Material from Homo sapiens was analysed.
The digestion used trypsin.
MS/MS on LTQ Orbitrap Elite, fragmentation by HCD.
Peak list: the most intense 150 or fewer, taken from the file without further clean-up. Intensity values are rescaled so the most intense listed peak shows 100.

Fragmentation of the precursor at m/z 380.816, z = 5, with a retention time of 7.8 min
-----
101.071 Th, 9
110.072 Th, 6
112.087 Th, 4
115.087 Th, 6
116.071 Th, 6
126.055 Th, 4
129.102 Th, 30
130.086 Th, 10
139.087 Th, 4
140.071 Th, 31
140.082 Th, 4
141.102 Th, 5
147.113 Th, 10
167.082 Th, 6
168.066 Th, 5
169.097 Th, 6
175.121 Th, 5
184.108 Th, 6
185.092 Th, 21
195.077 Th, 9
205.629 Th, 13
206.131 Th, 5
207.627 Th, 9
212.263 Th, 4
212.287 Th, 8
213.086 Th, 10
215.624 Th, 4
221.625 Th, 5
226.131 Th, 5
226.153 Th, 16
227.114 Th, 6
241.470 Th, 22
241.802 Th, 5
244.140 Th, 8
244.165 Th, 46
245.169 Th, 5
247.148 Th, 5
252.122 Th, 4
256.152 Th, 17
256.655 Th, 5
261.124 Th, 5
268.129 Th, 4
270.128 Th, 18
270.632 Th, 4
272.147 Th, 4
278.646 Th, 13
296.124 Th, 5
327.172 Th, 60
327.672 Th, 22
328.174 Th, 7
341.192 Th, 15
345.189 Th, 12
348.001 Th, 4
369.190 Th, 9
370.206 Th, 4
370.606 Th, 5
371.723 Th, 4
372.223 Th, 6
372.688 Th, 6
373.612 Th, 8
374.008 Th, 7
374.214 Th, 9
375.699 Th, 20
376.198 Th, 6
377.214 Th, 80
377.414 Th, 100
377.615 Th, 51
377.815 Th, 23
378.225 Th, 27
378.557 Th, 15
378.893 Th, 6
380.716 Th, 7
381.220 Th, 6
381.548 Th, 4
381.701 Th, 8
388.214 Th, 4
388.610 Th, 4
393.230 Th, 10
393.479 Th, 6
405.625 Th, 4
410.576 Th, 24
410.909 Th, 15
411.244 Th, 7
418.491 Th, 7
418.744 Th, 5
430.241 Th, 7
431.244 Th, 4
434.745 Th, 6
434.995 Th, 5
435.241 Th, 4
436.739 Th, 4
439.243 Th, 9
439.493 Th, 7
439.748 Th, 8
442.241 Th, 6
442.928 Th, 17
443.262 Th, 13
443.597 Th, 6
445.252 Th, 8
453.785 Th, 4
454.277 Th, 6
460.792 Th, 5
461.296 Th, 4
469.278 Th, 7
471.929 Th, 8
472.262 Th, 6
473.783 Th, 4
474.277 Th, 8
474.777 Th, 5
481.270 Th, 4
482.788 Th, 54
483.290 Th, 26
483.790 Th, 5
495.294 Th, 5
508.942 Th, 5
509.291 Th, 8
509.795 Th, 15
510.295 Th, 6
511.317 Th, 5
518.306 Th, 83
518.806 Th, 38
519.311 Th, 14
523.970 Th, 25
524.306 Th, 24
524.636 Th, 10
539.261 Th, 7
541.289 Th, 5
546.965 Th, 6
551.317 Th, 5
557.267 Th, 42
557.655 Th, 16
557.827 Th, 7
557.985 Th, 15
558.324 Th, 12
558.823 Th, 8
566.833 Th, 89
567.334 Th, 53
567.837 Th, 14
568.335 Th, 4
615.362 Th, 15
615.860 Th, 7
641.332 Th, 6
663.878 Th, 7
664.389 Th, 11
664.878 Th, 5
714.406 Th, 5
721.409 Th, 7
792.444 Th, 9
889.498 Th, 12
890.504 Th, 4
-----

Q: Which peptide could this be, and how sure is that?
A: QTTSRPPPAGGRPKPQPK (99%)

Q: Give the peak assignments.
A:
101.071	a1
112.087	imm(R-NH3)
129.102	y1-H2O
130.086	y1-NH3
141.102	int. PA-CO
147.113	y1
169.097	int. PA
213.086	b2-NH3
226.131	int. SR-H2O
226.153	y2-H2O
244.140	int. SR
244.165	y2
245.169	y2 iso1
278.646	b5-H2O^2
327.172	b6-H2O^2
327.672	b6-H2O^2 iso1
328.174	b6-H2O^2 iso2
341.192	int. SRP
345.189	int. TSR
372.223	y3
375.699	b7-H2O^2
376.198	b7-H2O^2 iso1
377.214	p-H2O^5
377.414	p-NH3^5
377.615	p-NH3^5 iso1
377.815	p-NH3^5 iso2
378.225	y11^3
378.557	y11^3 iso1
378.893	y11^3 iso2
410.576	y12^3
410.909	y12^3 iso1
411.244	y12^3 iso2
435.241	b13^3
439.243	int. PAGGR
442.241	int. TSRP
442.928	y13^3
443.262	y13^3 iso1
443.597	y13^3 iso2
454.277	y8^2
469.278	y4
474.277	y9-NH3^2
474.777	y9-NH3^2 iso1
482.788	y9^2
483.290	y9^2 iso1
483.790	y9^2 iso2
509.795	y10-NH3^2
510.295	y10-NH3^2 iso1
518.306	y10^2
518.806	y10^2 iso1
519.311	y10^2 iso2
523.970	y15^3
524.306	y15^3 iso1
524.636	y15^3 iso2
557.267	b5-NH3
557.655	y16^3
557.985	y16^3 iso1
558.324	y16^3 iso2
566.833	y11^2
567.334	y11^2 iso1
567.837	y11^2 iso2
568.335	y11^2 iso3
615.362	y12^2
615.860	y12^2 iso1
663.878	y13^2